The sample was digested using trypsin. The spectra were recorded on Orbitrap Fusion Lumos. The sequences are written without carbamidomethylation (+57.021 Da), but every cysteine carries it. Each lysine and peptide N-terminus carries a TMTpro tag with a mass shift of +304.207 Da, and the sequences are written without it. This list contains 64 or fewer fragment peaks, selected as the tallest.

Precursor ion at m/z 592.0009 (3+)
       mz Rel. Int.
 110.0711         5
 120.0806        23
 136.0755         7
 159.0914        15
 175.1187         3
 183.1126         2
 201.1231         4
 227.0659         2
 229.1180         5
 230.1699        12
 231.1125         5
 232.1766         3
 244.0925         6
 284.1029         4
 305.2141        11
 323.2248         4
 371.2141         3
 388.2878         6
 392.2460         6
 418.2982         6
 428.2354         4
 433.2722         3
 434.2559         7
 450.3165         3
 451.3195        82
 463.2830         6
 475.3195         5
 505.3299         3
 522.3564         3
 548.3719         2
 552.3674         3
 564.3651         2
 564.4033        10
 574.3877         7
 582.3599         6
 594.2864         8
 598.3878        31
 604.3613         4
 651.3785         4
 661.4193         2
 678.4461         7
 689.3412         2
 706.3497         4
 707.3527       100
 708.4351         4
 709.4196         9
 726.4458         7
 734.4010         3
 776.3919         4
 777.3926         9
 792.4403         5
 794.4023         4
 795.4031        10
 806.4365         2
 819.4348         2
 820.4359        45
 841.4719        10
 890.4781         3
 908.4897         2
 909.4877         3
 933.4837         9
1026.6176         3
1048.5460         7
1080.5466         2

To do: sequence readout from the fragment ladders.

The precursor ion (m/z 592.0009, charge 3+) has a neutral mass of 1772.981 Da.

Here is the y series, read from the C-terminus and starting from water plus a proton (19.018):
y1 451.3195: +432.3017 = K(+304.21)
y2 598.3878: +147.0683 = F
y3 726.4458: +128.0580 = Q
y4 841.4719: +115.0261 = D
Remaining mass between the last y ion and MH+: 932.52 = an unread stretch

Take a proton (1.007) as the start and read the b series from the N-terminus:
b1 392.2460: +391.2387 = S with the terminal +304.21
b2 463.2830: +71.0370 = A
b4 707.3527: +244.0697 = a gap, perhaps D + E, or M(+15.99) + P
b5 820.4359: +113.0832 = L/I
b7 1048.5460: +228.1101 = a gap, perhaps D + L/I, or E + V, or M + P
Beyond the last b ion, up to the whole peptide (MH+, less water): 707.43 = an unread stretch

Joining the ladders at b 820.4359 and y 841.4719: 113.09 = L/I

These steps get as far as SA<244.0697>LLDQFK, leaving the gaps open. L stands for leucine or isoleucine, which have the same mass.

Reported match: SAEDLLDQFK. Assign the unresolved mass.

244.0697 = ED (calculated 244.070)
Total: 1772.981 Da calculated, 1772.981 Da from the precursor.

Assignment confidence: 99%
Labelled peaks: 707.3527 (b4); 451.3195 (y1); 820.4359 (b5); 598.3878 (y2); 120.0806 (imm. F); 305.2141 (whole tag); 841.4719 (y4); 709.4196 (y3-NH3); 1048.5460 (b7); 726.4458 (y3); 463.2830 (b2); 244.0925 (internal-DQ); 392.2460 (b1); 229.1180 (internal-DL); 792.4403 (a5); 201.1231 (internal-DL-CO); 708.4351 (y3-H2O); 689.3412 (b4-H2O)